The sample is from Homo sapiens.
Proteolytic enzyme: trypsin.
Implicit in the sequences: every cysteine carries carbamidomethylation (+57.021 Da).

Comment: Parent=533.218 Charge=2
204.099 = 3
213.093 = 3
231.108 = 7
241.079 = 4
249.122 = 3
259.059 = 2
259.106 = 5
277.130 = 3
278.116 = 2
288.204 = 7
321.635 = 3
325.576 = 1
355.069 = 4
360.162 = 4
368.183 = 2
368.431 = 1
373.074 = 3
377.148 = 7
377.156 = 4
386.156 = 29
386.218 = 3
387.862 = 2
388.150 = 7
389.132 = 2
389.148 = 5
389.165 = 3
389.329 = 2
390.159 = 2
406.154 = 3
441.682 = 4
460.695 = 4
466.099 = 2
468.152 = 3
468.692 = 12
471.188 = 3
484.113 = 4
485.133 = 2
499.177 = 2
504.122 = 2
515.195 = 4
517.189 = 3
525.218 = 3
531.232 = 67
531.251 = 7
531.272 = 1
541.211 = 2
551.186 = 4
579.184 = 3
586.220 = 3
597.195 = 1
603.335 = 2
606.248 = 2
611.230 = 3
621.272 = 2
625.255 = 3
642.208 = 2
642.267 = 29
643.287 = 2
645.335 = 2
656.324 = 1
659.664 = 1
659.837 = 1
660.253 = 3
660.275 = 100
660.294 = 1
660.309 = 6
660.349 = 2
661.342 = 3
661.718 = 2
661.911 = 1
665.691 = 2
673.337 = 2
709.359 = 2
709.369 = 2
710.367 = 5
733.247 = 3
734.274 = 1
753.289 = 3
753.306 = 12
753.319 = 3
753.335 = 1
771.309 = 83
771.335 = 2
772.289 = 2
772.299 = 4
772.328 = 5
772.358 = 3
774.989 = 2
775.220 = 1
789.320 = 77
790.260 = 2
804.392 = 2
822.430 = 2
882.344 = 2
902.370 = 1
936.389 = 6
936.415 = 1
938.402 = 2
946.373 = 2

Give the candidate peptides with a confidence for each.
EFEEY[Phospho]IR
ID confidence: confident

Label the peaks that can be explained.
288.20 y2, 531.23 y3, 660.28 y4, 789.32 y5, 936.39 y6, 468.69 y6++, 406.15 b3, 642.27 y4-H2O, 321.64 y4-H2O++, 771.31 y5-H2O, 772.29 y5-NH3, 386.16 y5-H2O++, 259.11 b2-H2O, 388.15 b3-H2O, 517.19 b4-H2O, 249.12 a2

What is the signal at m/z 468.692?
You are looking at y6++ at m/z 468.692, which corresponds to the last 6 residues (FEEYIR), charge 2+.

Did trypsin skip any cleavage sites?
Zero.

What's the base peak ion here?
m/z 660.275 = y4; the last 4 residues (EYIR), charge 1+.

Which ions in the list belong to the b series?
b3.